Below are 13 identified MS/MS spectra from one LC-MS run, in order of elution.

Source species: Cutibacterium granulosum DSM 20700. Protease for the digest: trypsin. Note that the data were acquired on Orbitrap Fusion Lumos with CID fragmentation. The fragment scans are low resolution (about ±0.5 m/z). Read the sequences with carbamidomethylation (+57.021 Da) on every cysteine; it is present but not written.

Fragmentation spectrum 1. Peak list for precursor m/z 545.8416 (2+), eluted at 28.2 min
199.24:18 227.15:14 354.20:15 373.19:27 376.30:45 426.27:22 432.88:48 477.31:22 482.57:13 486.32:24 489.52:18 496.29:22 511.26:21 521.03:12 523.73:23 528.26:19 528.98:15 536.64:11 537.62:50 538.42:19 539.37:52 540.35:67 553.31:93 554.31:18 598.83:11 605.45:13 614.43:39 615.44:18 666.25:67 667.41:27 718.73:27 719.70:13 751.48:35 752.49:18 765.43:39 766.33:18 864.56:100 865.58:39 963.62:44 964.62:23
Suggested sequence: ILIHQLPTR
Probability: 0.99
Alternatives: n/a
Precursor mass error: +2.5 ppm
Explained peaks:
199.24 18 a2
227.15 14 b2
354.20 15 ?
373.19 27 y3
376.30 45 y6^2+
426.27 22 ?
432.88 48 y7^2+
477.31 22 b4
482.57 13 ?
486.32 24 y4
489.52 18 y8^2+
496.29 22 ?
511.26 21 ?
521.03 12 ?
523.73 23 ?
528.26 19 ?
528.98 15 ?
536.64 11 ?
537.62 50 ?
538.42 19 ?
539.37 52 ?
540.35 67 ?
553.31 93 ?
554.31 18 ?
598.83 11 ?
605.45 13 b5
614.43 39 y5
615.44 18 y5 isotope
666.25 67 ?
667.41 27 ?
718.73 27 ?
719.70 13 ?
751.48 35 y6
752.49 18 y6 isotope
765.43 39 ?
766.33 18 ?
864.56 100 y7
865.58 39 y7 isotope
963.62 44 ?
964.62 23 ?

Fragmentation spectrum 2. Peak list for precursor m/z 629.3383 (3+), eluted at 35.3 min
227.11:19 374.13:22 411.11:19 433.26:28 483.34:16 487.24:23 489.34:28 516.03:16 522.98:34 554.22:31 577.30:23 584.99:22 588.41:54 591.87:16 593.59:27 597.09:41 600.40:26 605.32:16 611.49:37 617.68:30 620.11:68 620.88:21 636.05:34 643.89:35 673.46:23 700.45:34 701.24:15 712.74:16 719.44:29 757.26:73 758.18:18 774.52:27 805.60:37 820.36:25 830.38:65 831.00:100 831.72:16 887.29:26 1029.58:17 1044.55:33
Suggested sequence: ILM(ox)ILTSHDQLGDTGKK
Probability: 0.99
Alternatives: n/a
Precursor mass error: -2.6 ppm
Explained peaks:
227.11 19 b2
374.13 22 b3
411.11 19 ?
433.26 28 y4
483.34 16 ?
487.24 23 b4
489.34 28 ?
516.03 16 ?
522.98 34 ?
554.22 31 y15^3+
577.30 23 ?
584.99 22 b10^2+
588.41 54 ?
591.87 16 y16^3+
593.59 27 y11^2+
597.09 41 ?
600.40 26 b5
605.32 16 y6
611.49 37 ?
617.68 30 ?
620.11 68 ?
620.88 21 ?
636.05 34 ?
643.89 35 y12^2+
673.46 23 a6
700.45 34 y13^2+
701.24 15 ?
712.74 16 ?
719.44 29 ?
757.26 73 y14^2+
758.18 18 ?
774.52 27 ?
805.60 37 ?
820.36 25 ?
830.38 65 y15^2+
831.00 100 ?
831.72 16 ?
887.29 26 y16^2+
1029.58 17 ?
1044.55 33 ?

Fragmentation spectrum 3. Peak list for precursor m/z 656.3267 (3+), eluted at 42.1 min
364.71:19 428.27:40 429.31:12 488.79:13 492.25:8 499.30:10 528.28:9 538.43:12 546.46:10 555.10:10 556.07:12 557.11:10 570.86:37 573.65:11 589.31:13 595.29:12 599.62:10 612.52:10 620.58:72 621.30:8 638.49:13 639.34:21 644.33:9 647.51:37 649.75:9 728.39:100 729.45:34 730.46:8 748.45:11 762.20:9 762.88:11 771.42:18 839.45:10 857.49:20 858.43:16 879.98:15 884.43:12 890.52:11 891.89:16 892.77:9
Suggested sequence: IAPMHVVSEFQPSGDQPK
Probability: 0.90
Alternatives: n/a
Precursor mass error: -1.8 ppm
Explained peaks:
364.71 19 ?
428.27 40 ?
429.31 12 ?
488.79 13 ?
492.25 8 ?
499.30 10 ?
528.28 9 ?
538.43 12 ?
546.46 10 ?
555.10 10 ?
556.07 12 ?
557.11 10 ?
570.86 37 ?
573.65 11 ?
589.31 13 ?
595.29 12 ?
599.62 10 ?
612.52 10 ?
620.58 72 b11^2+
621.30 8 ?
638.49 13 ?
639.34 21 ?
644.33 9 ?
647.51 37 ?
649.75 9 ?
728.39 100 y7
729.45 34 y7 isotope
730.46 8 ?
748.45 11 b7
762.20 9 ?
762.88 11 ?
771.42 18 ?
839.45 10 ?
857.49 20 ?
858.43 16 ?
879.98 15 ?
884.43 12 ?
890.52 11 ?
891.89 16 y16^2+
892.77 9 ?

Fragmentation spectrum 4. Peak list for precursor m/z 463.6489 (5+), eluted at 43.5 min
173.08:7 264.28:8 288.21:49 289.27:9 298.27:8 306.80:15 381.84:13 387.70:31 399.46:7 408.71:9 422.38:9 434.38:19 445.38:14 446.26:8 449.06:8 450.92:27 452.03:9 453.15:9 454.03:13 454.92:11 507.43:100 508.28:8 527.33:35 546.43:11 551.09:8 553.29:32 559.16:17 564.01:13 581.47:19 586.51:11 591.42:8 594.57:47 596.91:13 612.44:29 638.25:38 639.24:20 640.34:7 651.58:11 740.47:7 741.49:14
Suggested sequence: IREQIQHWPLLGHMAEVEK
Probability: 0.99
Alternatives: n/a
Precursor mass error: +1.3 ppm
Explained peaks:
173.08 7 ?
264.28 8 b4^2+
288.21 49 y5^2+
289.27 9 ?
298.27 8 ?
306.80 15 ?
381.84 13 ?
387.70 31 ?
399.46 7 b3
408.71 9 y11^3+
422.38 9 y7^2+
434.38 19 ?
445.38 14 ?
446.26 8 ?
449.06 8 ?
450.92 27 y8^2+
452.03 9 ?
453.15 9 ?
454.03 13 ?
454.92 11 ?
507.43 100 y9^2+
508.28 8 ?
527.33 35 b4
546.43 11 b8^2+
551.09 8 ?
553.29 32 ?
559.16 17 y14^3+
564.01 13 y10^2+
581.47 19 ?
586.51 11 ?
591.42 8 ?
594.57 47 b9^2+
596.91 13 y15^3+
612.44 29 y11^2+ or a5
638.25 38 ?
639.24 20 ?
640.34 7 ?
651.58 11 b10^2+
740.47 7 a6
741.49 14 ?

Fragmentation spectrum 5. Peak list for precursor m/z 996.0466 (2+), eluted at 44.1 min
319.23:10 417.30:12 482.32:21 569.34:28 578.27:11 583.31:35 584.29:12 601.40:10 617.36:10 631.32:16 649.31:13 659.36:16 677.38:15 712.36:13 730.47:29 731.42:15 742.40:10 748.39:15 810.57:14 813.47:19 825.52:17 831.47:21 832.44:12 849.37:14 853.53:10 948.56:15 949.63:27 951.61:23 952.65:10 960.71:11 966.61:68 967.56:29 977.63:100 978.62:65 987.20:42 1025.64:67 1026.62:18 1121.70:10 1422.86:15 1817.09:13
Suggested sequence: FLGTLLAHGDQLRPAPER
Probability: 0.90
Alternatives: n/a
Precursor mass error: +1.9 ppm
Explained peaks:
319.23 10 ?
417.30 12 ?
482.32 21 ?
569.34 28 y5
578.27 11 ?
583.31 35 ?
584.29 12 ?
601.40 10 ?
617.36 10 a6
631.32 16 ?
649.31 13 ?
659.36 16 ?
677.38 15 ?
712.36 13 ?
730.47 29 y13^2+
731.42 15 ?
742.40 10 ?
748.39 15 ?
810.57 14 ?
813.47 19 ?
825.52 17 a8
831.47 21 ?
832.44 12 ?
849.37 14 ?
853.53 10 b8
948.56 15 y8-H2O
949.63 27 y8-NH3
951.61 23 ?
952.65 10 ?
960.71 11 ?
966.61 68 y8
967.56 29 y8 isotope
977.63 100 ?
978.62 65 ?
987.20 42 precursor-H2O^2+
1025.64 67 b10
1026.62 18 b10 isotope
1121.70 10 y10-NH3
1422.86 15 b13
1817.09 13 b17

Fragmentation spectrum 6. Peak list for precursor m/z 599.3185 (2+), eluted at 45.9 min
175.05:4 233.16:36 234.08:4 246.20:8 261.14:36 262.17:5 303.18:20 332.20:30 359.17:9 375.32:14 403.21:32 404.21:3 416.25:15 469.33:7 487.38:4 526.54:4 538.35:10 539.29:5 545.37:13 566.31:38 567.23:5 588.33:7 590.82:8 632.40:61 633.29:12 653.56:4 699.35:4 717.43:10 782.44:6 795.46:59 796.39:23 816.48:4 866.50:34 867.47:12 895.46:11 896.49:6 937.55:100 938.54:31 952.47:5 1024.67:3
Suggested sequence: FLAAYSELGAR
Probability: 0.99
Alternatives: n/a
Precursor mass error: +2.9 ppm
Explained peaks:
175.05 4 y1
233.16 36 a2
234.08 4 ?
246.20 8 y2
261.14 36 b2
262.17 5 ?
303.18 20 y3
332.20 30 b3
359.17 9 ?
375.32 14 a4
403.21 32 b4
404.21 3 b4 isotope
416.25 15 y4
469.33 7 y9^2+
487.38 4 ?
526.54 4 ?
538.35 10 a5
539.29 5 ?
545.37 13 y5
566.31 38 b5
567.23 5 b5 isotope
588.33 7 ?
590.82 8 ?
632.40 61 y6
633.29 12 y6 isotope
653.56 4 ?
699.35 4 ?
717.43 10 ?
782.44 6 b7
795.46 59 y7
796.39 23 y7 isotope
816.48 4 ?
866.50 34 y8
867.47 12 y8 isotope
895.46 11 b8
896.49 6 b8 isotope
937.55 100 y9
938.54 31 y9 isotope
952.47 5 b9
1024.67 3 ?

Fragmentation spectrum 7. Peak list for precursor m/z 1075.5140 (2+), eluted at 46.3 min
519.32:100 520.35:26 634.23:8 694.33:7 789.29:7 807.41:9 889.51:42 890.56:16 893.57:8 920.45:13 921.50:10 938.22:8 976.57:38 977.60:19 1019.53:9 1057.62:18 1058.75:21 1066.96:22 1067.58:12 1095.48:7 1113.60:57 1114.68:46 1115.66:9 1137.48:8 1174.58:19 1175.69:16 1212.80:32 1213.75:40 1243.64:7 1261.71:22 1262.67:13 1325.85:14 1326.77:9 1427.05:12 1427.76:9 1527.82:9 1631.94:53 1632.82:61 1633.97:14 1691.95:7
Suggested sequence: AGAMEYTTIVHSPASDPAGFK
Probability: 0.90
Alternatives: n/a
Precursor mass error: -0.7 ppm
Explained peaks:
519.32 100 y5
520.35 26 y5 isotope
634.23 8 y6
694.33 7 ?
789.29 7 ?
807.41 9 b8-H2O
889.51 42 y9
890.56 16 y9 isotope
893.57 8 ?
920.45 13 b9-H2O
921.50 10 ?
938.22 8 ?
976.57 38 y10
977.60 19 y10 isotope
1019.53 9 b10-H2O
1057.62 18 ?
1058.75 21 ?
1066.96 22 precursor-H2O^2+
1067.58 12 ?
1095.48 7 y11-H2O
1113.60 57 y11
1114.68 46 y11 isotope
1115.66 9 ?
1137.48 8 ?
1174.58 19 b11
1175.69 16 b11 isotope
1212.80 32 y12
1213.75 40 ?
1243.64 7 b12-H2O
1261.71 22 b12
1262.67 13 b12 isotope
1325.85 14 y13
1326.77 9 y13 isotope
1427.05 12 y14
1427.76 9 ?
1527.82 9 y15
1631.94 53 b16
1632.82 61 b16 isotope
1633.97 14 ?
1691.95 7 ?

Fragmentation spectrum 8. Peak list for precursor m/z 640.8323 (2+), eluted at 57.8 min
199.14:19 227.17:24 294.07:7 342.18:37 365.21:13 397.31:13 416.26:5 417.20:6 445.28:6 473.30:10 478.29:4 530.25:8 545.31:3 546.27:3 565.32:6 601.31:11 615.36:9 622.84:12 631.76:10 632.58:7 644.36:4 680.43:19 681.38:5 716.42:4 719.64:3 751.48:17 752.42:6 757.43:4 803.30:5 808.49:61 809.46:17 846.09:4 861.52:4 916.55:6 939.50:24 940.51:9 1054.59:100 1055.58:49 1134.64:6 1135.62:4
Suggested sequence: LIDMGADSIAFK
Probability: 0.99
Alternatives: n/a
Precursor mass error: +1.4 ppm
Explained peaks:
199.14 19 a2
227.17 24 b2
294.07 7 y2
342.18 37 b3
365.21 13 y3
397.31 13 ?
416.26 5 ?
417.20 6 ?
445.28 6 a4
473.30 10 b4
478.29 4 y4
530.25 8 b5
545.31 3 ?
546.27 3 ?
565.32 6 y5
601.31 11 b6
615.36 9 ?
622.84 12 ?
631.76 10 precursor-H2O^2+
632.58 7 ?
644.36 4 ?
680.43 19 y6
681.38 5 y6 isotope
716.42 4 b7
719.64 3 ?
751.48 17 y7
752.42 6 y7 isotope
757.43 4 ?
803.30 5 b8
808.49 61 y8
809.46 17 y8 isotope
846.09 4 ?
861.52 4 ?
916.55 6 b9
939.50 24 y9
940.51 9 y9 isotope
1054.59 100 y10
1055.58 49 y10 isotope
1134.64 6 b11
1135.62 4 b11 isotope

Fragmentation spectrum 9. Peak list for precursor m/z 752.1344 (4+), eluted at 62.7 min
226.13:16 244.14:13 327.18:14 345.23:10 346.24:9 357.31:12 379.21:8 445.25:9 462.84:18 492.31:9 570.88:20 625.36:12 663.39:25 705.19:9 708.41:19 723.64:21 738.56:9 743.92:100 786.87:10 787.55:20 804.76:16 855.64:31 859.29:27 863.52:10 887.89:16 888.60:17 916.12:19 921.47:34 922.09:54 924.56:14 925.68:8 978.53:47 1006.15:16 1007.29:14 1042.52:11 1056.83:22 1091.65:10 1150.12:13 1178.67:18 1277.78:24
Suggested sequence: DKTSYLWTGLMHEIYNEPVKNEPIK
Probability: 0.90
Alternatives: n/a
Precursor mass error: +2.7 ppm
Explained peaks:
226.13 16 b2-H2O
244.14 13 b2
327.18 14 b3-H2O
345.23 10 b3
346.24 9 ?
357.31 12 y3
379.21 8 ?
445.25 9 ?
462.84 18 y8^2+
492.31 9 ?
570.88 20 y14^3+
625.36 12 ?
663.39 25 ?
705.19 9 ?
708.41 19 b6
723.64 21 ?
738.56 9 ?
743.92 100 ?
786.87 10 y13^2+
787.55 20 ?
804.76 16 y20^3+
855.64 31 y14^2+
859.29 27 ?
863.52 10 ?
887.89 16 y22^3+
888.60 17 ?
916.12 19 ?
921.47 34 ?
922.09 54 ?
924.56 14 y8
925.68 8 y8 isotope
978.53 47 b8-NH3
1006.15 16 y17^2+
1007.29 14 ?
1042.52 11 ?
1056.83 22 y18^2+
1091.65 10 ?
1150.12 13 ?
1178.67 18 ?
1277.78 24 ?

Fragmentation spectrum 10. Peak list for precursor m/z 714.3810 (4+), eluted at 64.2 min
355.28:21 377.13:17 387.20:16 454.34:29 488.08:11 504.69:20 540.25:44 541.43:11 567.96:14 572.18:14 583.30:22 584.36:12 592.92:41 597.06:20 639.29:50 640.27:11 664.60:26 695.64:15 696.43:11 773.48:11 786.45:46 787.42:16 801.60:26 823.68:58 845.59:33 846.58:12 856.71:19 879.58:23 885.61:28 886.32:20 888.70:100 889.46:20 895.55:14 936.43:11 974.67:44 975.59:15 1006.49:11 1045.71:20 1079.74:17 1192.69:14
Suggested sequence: TVWPVLQALAPEDGGLVHAGGVGAGHFAK
Probability: 0.90
Alternatives: n/a
Precursor mass error: +0.8 ppm
Explained peaks:
355.28 21 ?
377.13 17 ?
387.20 16 b3
454.34 29 ?
488.08 11 ?
504.69 20 ?
540.25 44 ?
541.43 11 ?
567.96 14 ?
572.18 14 ?
583.30 22 b5
584.36 12 ?
592.92 41 y19^3+
597.06 20 ?
639.29 50 ?
640.27 11 ?
664.60 26 ?
695.64 15 ?
696.43 11 ?
773.48 11 ?
786.45 46 y8
787.42 16 y8 isotope
801.60 26 ?
823.68 58 y26^3+
845.59 33 ?
846.58 12 ?
856.71 19 ?
879.58 23 ?
885.61 28 y27^3+
886.32 20 ?
888.70 100 y19^2+
889.46 20 ?
895.55 14 b8
936.43 11 ?
974.67 44 ?
975.59 15 ?
1006.49 11 b20^2+
1045.71 20 ?
1079.74 17 b10
1192.69 14 ?

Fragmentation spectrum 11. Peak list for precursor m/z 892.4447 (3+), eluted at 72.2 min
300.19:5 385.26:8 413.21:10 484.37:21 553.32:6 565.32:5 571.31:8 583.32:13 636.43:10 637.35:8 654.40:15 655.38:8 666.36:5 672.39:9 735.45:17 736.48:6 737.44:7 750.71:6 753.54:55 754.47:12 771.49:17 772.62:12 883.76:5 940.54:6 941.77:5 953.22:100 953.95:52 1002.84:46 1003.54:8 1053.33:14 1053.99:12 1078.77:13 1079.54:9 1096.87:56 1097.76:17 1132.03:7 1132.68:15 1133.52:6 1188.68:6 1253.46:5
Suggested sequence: AVELASTVPDDVTWVYTAMHGVGTR
Probability: 0.90
Alternatives: n/a
Precursor mass error: +2.3 ppm
Explained peaks:
300.19 5 b3
385.26 8 a4
413.21 10 b4
484.37 21 b5
553.32 6 b6-H2O
565.32 5 y15^3+
571.31 8 b6
583.32 13 ?
636.43 10 ?
637.35 8 ?
654.40 15 b7-H2O
655.38 8 b7-H2O isotope
666.36 5 ?
672.39 9 b7
735.45 17 ?
736.48 6 ?
737.44 7 ?
750.71 6 ?
753.54 55 b8-H2O
754.47 12 b8-H2O isotope
771.49 17 b8
772.62 12 ?
883.76 5 ?
940.54 6 ?
941.77 5 ?
953.22 100 y17^2+
953.95 52 ?
1002.84 46 y18^2+
1003.54 8 ?
1053.33 14 y19^2+
1053.99 12 ?
1078.77 13 ?
1079.54 9 ?
1096.87 56 y20^2+
1097.76 17 ?
1132.03 7 y21^2+
1132.68 15 ?
1133.52 6 ?
1188.68 6 y22^2+
1253.46 5 y23^2+

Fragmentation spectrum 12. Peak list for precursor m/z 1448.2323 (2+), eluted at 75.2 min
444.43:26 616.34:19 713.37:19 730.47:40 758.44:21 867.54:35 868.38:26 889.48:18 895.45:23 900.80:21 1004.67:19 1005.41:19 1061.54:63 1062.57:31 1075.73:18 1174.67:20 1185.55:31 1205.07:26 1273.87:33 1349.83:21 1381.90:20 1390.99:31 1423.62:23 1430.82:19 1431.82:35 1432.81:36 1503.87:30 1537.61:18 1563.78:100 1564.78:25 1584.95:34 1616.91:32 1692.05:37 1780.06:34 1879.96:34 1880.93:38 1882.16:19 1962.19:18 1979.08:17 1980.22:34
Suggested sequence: DSVMNSIGIVTYLNDVIGHHNGDLVGR
Probability: 0.90
Alternatives: n/a
Precursor mass error: +5.4 ppm
Explained peaks:
444.43 26 y4
616.34 19 y6 or b6-H2O
713.37 19 y7-NH3
730.47 40 y7
758.44 21 ?
867.54 35 y8
868.38 26 ?
889.48 18 a9
895.45 23 ?
900.80 21 ?
1004.67 19 y9
1005.41 19 ?
1061.54 63 y10
1062.57 31 y10 isotope
1075.73 18 ?
1174.67 20 y11
1185.55 31 ?
1205.07 26 ?
1273.87 33 y12
1349.83 21 ?
1381.90 20 y26-H2O^2+
1390.99 31 y26^2+
1423.62 23 ?
1430.82 19 ?
1431.82 35 ?
1432.81 36 ?
1503.87 30 ?
1537.61 18 ?
1563.78 100 ?
1564.78 25 ?
1584.95 34 ?
1616.91 32 ?
1692.05 37 ?
1780.06 34 ?
1879.96 34 y17
1880.93 38 y17 isotope
1882.16 19 ?
1962.19 18 y18-NH3
1979.08 17 y18
1980.22 34 ?

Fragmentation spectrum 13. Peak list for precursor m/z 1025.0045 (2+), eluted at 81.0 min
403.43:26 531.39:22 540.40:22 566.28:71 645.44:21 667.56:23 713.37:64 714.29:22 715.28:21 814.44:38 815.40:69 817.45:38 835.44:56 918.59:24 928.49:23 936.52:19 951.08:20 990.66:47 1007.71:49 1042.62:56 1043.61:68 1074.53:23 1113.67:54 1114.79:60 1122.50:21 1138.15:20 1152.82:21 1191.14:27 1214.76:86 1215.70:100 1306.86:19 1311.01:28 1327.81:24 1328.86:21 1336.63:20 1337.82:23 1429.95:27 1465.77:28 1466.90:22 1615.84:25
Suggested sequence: GMFVADTLTADLTFYANAK
Probability: 0.99
Alternatives: n/a
Precursor mass error: +1.0 ppm
Explained peaks:
403.43 26 y4
531.39 22 ?
540.40 22 ?
566.28 71 y5
645.44 21 ?
667.56 23 ?
713.37 64 y6
714.29 22 y6 isotope
715.28 21 ?
814.44 38 y7
815.40 69 ?
817.45 38 b8-H2O
835.44 56 b8
918.59 24 b9-H2O
928.49 23 ?
936.52 19 b9
951.08 20 ?
990.66 47 ?
1007.71 49 b10
1042.62 56 y9
1043.61 68 ?
1074.53 23 ?
1113.67 54 y10
1114.79 60 ?
1122.50 21 b11
1138.15 20 ?
1152.82 21 ?
1191.14 27 ?
1214.76 86 y11
1215.70 100 ?
1306.86 19 ?
1311.01 28 ?
1327.81 24 y12
1328.86 21 y12 isotope
1336.63 20 b13
1337.82 23 ?
1429.95 27 ?
1465.77 28 b14-H2O
1466.90 22 b14-H2O isotope
1615.84 25 ?